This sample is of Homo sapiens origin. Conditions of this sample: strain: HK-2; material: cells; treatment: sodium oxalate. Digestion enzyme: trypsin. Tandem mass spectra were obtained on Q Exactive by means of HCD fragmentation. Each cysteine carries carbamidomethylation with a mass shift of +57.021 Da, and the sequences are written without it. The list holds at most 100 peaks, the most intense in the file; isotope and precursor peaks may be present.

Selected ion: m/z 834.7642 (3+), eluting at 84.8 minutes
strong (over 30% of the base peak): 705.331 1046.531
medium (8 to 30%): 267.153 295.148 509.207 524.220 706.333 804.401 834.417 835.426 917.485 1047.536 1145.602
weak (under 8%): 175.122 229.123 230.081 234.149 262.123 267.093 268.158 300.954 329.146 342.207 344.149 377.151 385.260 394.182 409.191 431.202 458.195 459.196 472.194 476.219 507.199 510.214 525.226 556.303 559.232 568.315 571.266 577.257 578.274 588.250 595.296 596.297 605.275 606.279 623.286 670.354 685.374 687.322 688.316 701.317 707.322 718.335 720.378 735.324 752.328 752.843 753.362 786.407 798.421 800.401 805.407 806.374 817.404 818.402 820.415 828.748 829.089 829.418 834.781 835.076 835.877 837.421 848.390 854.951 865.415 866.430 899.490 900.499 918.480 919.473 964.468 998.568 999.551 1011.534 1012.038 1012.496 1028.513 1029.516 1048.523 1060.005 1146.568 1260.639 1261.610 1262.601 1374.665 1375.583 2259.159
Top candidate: EDVHSQVICEVAHVTLQGDPLR - 90%
Modifications: only the fixed ones | Backbone bonds with an ion: 8 of 21 | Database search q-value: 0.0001
Peak annotations:
y1 175.122
b3 344.149
y3 385.260
y10 2+ 568.315
y6 685.374
y19 3+ 720.378
b13 2+ 752.843
p-H2O 3+ 828.748
p-H2O 3+ isotope 829.089
p-H2O 3+ 2nd isotope 829.418
y8 899.490
y8 isotope 900.499
b17-H2O 2+ 964.468
y9 998.568
y18 2+ 1011.534
y18 2+ isotope 1012.038